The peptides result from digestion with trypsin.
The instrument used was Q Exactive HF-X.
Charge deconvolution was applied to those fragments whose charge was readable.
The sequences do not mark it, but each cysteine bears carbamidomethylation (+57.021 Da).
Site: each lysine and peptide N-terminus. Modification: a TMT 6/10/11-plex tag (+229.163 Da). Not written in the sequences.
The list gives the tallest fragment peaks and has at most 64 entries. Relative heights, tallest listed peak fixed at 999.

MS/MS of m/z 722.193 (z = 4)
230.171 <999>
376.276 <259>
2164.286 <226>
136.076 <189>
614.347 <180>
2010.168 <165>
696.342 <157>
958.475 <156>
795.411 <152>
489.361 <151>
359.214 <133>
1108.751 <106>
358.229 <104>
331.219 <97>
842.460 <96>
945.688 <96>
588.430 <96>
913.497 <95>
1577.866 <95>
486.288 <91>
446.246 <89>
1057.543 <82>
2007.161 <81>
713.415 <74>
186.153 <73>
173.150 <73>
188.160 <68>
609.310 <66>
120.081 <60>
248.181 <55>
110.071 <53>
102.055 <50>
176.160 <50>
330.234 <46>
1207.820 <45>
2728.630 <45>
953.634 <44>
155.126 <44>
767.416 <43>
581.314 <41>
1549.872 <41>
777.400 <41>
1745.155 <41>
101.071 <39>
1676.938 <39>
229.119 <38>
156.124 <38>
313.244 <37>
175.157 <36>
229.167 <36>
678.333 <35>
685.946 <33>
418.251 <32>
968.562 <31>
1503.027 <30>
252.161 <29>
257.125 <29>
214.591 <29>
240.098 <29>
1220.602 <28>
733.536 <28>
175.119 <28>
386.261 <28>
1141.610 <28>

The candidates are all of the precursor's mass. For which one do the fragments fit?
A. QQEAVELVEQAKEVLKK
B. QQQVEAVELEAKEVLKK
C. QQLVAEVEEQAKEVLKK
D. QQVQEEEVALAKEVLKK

Choice B (QQQVEAVELEAKEVLKK). Matching b and y ions: 6 for A, 12 for B, 6 for C and 8 for D.

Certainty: almost certain
Assignments: [(376.276, "y1"), (733.536, "y2"), (945.688, "y4"), (1503.027, "y7"), (1745.155, "y9"), (358.229, "b1"), (486.288, "b2"), (614.347, "b3"), (713.415, "b4"), (842.460, "b5"), (913.497, "b6"), (1141.610, "b8"), (330.234, "a1"), (101.071, "Imm-Q"), (102.055, "Imm-E"), (230.171, "whole tag")]